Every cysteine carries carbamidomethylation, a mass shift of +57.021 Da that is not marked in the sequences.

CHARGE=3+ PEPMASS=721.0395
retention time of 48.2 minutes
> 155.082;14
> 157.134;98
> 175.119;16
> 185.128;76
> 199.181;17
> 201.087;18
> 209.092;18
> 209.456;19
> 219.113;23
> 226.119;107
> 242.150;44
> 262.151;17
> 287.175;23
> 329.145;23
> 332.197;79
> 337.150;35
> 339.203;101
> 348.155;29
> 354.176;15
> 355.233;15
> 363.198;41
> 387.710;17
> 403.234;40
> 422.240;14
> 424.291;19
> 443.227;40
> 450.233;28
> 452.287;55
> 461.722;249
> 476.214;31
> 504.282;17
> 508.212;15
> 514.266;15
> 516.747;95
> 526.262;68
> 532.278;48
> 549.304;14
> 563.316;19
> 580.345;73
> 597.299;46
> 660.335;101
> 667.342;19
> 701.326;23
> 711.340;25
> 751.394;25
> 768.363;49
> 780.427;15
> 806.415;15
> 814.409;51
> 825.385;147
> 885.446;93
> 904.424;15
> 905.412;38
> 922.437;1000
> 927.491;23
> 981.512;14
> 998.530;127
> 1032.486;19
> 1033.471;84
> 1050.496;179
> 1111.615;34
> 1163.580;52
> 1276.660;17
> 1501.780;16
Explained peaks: y1 +R = 175.119, y2 +S = 262.151, y3 +T = 363.198, y4 +Y = 526.262, y5 +A = 597.299, y6 +N = 711.340, y7 +G = 768.363, y8 +G = 825.385, y9 +P = 922.437, y9++ = 461.722, y10 +Q = 1050.496, y11 +I = 1163.580, y12 +L = 1276.660, y14 +PQ = 1501.780, y14++ = 751.394, b2 +AL = 185.128, b3 +F = 332.197, b4 +A = 403.234, b5 +E = 532.278, b6 +Q = 660.335, b8 +PQ = 885.446, b9 +L = 998.530, b10 +I = 1111.615, y9-H2O = 904.424, y9-NH3 = 905.412, y10-H2O = 1032.486, y10-NH3 = 1033.471, y10-H2O++ = 516.747, y15-H2O++ = 806.415, b5-H2O = 514.266, b9-NH3 = 981.512, a2 = 157.134, a5 = 504.282, internal-PG = 155.082, internal-AE = 201.087, internal-FA = 219.113, internal-QP = 226.119, internal-QL = 242.150, internal-AEQ = 329.145, internal-PQL = 339.203, internal-FAE = 348.155, internal-QPQ = 354.176, internal-QLI = 355.233, internal-PQLI = 452.287, internal-FAEQ = 476.214, internal-PQLIQ = 580.345
Top hit: ALFAEQPQLIQPGGNAYTSR
Reliability: 99%
PTMs: none; Error: +0.1 ppm; Protein's organism: Synechocystis sp.; Precursor neutral mass: 2160.097 Da

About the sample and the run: The analysed material came from Synechocystis sp. PCC 6803 substr. GT-I. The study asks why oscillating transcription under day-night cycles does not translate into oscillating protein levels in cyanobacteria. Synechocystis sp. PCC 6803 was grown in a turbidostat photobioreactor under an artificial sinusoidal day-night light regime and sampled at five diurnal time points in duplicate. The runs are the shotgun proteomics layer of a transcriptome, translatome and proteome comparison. Sample details: strain: PCC 6803 substrain GT-I; material: cells; medium: BG-11; setting: turbidostat photobioreactor, artificial day-night light regime, 7% CO2. Protease for the digest: trypsin. Tandem mass spectra were obtained on Q Exactive HF by means of HCD fragmentation.